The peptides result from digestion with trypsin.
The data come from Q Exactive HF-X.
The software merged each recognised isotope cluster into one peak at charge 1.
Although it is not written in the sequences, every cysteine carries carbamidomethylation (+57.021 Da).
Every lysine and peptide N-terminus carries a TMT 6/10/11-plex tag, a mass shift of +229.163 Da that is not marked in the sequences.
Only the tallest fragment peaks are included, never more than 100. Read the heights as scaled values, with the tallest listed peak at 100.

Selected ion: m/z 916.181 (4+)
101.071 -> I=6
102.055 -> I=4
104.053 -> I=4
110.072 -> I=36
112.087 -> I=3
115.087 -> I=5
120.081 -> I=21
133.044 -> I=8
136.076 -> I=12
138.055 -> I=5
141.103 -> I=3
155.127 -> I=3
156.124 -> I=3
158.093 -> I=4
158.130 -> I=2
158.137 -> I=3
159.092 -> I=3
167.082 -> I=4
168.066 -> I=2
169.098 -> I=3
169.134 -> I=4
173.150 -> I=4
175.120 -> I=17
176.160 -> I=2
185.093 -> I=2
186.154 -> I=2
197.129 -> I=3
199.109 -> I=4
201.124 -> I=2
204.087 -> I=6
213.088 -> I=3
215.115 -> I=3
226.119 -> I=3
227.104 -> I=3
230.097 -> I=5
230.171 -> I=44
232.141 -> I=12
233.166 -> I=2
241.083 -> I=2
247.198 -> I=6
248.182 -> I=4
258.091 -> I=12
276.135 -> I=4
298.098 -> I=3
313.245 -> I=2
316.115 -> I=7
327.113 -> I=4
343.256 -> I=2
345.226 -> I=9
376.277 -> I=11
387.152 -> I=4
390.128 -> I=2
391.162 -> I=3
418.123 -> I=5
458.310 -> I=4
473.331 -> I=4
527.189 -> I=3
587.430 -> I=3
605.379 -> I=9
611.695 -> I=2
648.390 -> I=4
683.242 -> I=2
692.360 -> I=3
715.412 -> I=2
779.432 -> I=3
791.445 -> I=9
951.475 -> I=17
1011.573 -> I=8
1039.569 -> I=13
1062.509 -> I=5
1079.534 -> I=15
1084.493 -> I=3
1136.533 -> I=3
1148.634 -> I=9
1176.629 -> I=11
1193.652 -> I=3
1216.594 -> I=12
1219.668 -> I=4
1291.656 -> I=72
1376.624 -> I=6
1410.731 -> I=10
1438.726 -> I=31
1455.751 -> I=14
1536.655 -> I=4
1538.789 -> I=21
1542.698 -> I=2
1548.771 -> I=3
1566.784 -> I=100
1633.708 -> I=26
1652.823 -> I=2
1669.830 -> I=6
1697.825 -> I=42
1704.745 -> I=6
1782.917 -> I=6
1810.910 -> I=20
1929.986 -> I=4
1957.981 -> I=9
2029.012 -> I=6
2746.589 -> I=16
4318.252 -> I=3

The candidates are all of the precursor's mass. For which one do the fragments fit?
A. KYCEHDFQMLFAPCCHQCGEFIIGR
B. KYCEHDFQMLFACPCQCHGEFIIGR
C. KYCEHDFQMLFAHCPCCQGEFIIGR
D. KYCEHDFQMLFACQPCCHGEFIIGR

A, namely KYCEHDFQMLFAPCCHQCGEFIIGR.

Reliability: firm, 99%
Peak labels:
y1	175.12
y2	232.14
y3	345.23
y4	458.31
y5	605.38
y7	791.45
y8	951.48
y9	1079.53
y10	1216.59
y11	1376.62
y12	1536.66
y13	1633.71
y14	1704.75
b1	587.43
b4	1039.57
b5	1176.63
b6	1291.66
b7	1438.73
b8	1566.78
b9	1697.83
b10	1810.91
b11	1957.98
b12	2029.01
y1-NH3	158.09
y2-NH3	215.12
y9-NH3	1062.51
b8-H2O	1548.77
a4	1011.57
a5	1148.63
a7	1410.73
a8	1538.79
a9	1669.83
a10	1782.92
a11	1929.99
internal-AP-CO	141.10
internal-AP	169.10
internal-PC-CO	230.10
internal-PC	258.09
internal-FQ	276.14
internal-CH	298.10
internal-DFQ	391.16
internal-PCC	418.12
internal-PCCHQ	683.24
immonium Q	101.07
immonium E	102.06
immonium M	104.05
immonium H	110.07
immonium R-NH3	112.09
immonium F	120.08
immonium C(cam)	133.04
immonium Y	136.08
tag ion	230.17